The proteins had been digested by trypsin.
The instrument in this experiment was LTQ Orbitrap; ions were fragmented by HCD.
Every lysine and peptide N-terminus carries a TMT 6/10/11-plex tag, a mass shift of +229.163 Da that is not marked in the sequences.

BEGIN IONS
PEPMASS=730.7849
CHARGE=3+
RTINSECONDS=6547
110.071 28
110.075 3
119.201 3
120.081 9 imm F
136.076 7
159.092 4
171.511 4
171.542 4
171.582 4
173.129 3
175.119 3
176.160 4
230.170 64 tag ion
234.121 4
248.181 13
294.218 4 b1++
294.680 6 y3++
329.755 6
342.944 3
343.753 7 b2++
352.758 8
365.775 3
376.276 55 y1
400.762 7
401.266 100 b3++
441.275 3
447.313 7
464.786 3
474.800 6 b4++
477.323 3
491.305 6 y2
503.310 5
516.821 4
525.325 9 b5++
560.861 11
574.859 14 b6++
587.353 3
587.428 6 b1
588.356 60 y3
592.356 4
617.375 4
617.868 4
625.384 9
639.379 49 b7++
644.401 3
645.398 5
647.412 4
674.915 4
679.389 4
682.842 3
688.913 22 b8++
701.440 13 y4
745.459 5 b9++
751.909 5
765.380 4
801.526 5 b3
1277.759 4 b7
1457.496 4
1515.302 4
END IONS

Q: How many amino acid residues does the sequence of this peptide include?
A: It has 13 residues.

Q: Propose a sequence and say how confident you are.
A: KVN(deam)FTVEVLLPDK [secure, 99%]

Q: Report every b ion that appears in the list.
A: b1, b2, b3, b4, b5, b6, b7, b8 and b9.

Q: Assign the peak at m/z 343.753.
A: The identity of the m/z 343.753 peak is b2++: the first 2 residues (KV), charge 2+.

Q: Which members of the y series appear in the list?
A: y1, y2, y3 and y4.

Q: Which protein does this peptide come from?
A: SEC14-like protein 2 (SEC14L2, O76054), residues 376 to 388.